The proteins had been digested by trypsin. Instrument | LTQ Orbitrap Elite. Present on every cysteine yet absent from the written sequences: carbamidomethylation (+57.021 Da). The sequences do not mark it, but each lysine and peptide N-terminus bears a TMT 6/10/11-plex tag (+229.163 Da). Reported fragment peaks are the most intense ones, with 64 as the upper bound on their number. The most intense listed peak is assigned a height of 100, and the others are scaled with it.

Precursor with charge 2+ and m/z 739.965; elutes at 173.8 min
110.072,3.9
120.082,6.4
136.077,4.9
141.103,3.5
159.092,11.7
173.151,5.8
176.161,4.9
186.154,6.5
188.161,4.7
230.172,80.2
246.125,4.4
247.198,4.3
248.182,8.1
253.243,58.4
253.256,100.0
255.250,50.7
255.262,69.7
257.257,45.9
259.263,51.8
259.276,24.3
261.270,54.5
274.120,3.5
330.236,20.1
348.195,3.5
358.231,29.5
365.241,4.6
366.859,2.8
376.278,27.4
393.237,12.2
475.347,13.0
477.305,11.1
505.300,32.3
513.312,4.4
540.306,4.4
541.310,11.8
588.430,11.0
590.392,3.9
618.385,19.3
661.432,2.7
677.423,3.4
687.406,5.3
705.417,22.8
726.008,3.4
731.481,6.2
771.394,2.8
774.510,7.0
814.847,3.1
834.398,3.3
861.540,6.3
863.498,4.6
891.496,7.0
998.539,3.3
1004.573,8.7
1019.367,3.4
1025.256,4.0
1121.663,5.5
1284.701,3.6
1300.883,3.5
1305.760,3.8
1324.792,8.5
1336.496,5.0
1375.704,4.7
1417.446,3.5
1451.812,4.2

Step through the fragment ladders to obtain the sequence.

The 2+ precursor ion, m/z 739.965, has neutral mass 1477.915 Da.

The y ladder begins at 19.018 (water plus a proton) and is read from the C-terminus:
y1 376.278: +357.260 = K(+229.16)
y2 475.347: +99.069 = V
y3 588.430: +113.083 = L/I
y4 774.510: +186.080 = W
y5 861.540: +87.030 = S
Last y ion to MH+: 617.38 = a gap, left open

b series read N-terminus first; origin at a proton (1.007):
b1 358.231: +357.224 = Q with the terminal +229.16
b2 505.300: +147.069 = F
b3 618.385: +113.085 = L/I
b4 705.417: +87.032 = S
b5 891.496: +186.079 = W
b6 1004.573: +113.077 = L/I
Spacing between the final b ion and MH+ minus water: 456.34 = a gap that may be K(+229.16) + V (this step gives no order)

Answer: the peptide is QFLSWLVK, with calculated mass 1477.906 Da. The steps do not tell L from I, so the letters chosen there are not shown by the ladders.

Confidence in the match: 0.99
Explained peaks:
120.082 Imm-F
159.092 Imm-W
230.172 whole tag
330.236 a1
348.195 int(FLS)
358.231 b1
376.278 y1
475.347 y2
477.305 a2
505.300 b2
588.430 y3
590.392 a3
618.385 b3
677.423 a4
687.406 b4-H2O
705.417 b4
774.510 y4
861.540 y5
863.498 a5
891.496 b5
1004.573 b6